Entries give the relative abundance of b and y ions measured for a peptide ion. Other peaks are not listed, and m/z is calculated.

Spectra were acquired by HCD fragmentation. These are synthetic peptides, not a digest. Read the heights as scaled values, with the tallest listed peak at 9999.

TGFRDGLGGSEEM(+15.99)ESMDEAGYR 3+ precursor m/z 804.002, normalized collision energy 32
159.076;400 "b2",
175.119;1800 "y1",
338.182;300 "y2",
395.204;2400 "y3",
462.246;500 "b4",
466.241;3000 "y4",
539.252;700 "b11^2+",
577.273;1600 "b5",
595.283;4499 "y5",
603.773;600 "b12^2+",
634.294;600 "b6",
710.310;5000 "y6",
747.378;2900 "b7",
804.400;9999 "b8",
841.351;3798 "y7",
861.421;1800 "b9",
928.383;6601 "y8",
948.453;1700 "b10",
1057.426;4299 "y9",
1077.496;3501 "b11",
1204.461;1100 "y10",
1206.539;2500 "b12",
1333.504;400 "y11"

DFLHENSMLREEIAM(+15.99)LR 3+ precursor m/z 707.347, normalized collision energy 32
175.119;3100 "y1",
263.103;9999 "b2",
288.203;600 "y2",
376.187;1100 "b3",
506.276;300 "y4",
513.246;1700 "b4",
517.277;300 "y8^2+",
573.819;500 "y9^2+",
619.360;500 "y5",
639.339;500 "y10^2+",
642.288;1100 "b5",
682.855;900 "y11^2+",
739.876;3999 "y12^2+",
748.402;600 "y6",
751.341;900 "b12^2+",
804.398;9599 "y13^2+",
807.883;600 "b13^2+",
843.401;700 "b14^2+",
872.927;7299 "y14^2+",
877.445;600 "y7",
929.469;1700 "y15^2+",
973.461;500 "b16^2+"

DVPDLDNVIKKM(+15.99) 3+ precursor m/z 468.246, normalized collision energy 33
166.053;2942 "y1",
215.103;3530 "b2",
268.167;882 "y4^2+",
294.148;4411 "y2",
374.723;882 "y6^2+",
422.243;5292 "y3",
432.236;1177 "y7^2+",
488.778;2646 "y8^2+",
535.327;5883 "y4",
546.292;5000 "y9^2+",
594.818;9999 "y10^2+",
634.396;1177 "y5",
748.439;2059 "y6",
863.466;2059 "y7",
976.550;1177 "y8",
1091.577;1177 "y9"